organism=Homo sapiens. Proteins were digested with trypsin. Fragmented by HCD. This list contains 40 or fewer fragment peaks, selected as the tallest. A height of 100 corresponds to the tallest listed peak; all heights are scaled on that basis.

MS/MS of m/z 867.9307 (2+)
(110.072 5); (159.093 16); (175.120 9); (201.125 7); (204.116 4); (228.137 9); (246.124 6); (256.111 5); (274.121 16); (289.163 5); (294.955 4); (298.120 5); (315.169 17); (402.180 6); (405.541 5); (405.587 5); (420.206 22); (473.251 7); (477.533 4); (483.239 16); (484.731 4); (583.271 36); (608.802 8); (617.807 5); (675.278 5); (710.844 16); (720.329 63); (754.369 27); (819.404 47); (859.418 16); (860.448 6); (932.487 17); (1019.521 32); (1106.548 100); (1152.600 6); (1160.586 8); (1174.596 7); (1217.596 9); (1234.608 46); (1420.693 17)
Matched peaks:
1106.548,y9+
720.329,y5+
819.404,y6+
1234.608,y10+
583.271,y4+
1019.521,y8+
754.369,y12++
420.206,y3+
932.487,y7+
315.169,b4+
1420.693,y11+
483.239,b5-H2O+
159.093,immonium W
710.844,y11++
274.121,internal-SW
859.418,prec-NH3++
175.120,y1+
1217.596,y10-NH3+
228.137,b3+
608.802,y10-H2O++
201.125,internal-IS
1152.600,b11+
246.124,internal-SW-CO
402.180,internal-SWQ
289.163,y2+
110.072,immonium H
256.111,internal-SW-H2O
617.807,y10++
What it could be:
1) GGISWQSSIVHYMNR (prob. 0.99)
Mods: none | Formula: C76H115N23O22S | Mass error: +9.3 ppm | Precursor neutral mass: 1733.847 Da | Stretches of unproven order: G1-I3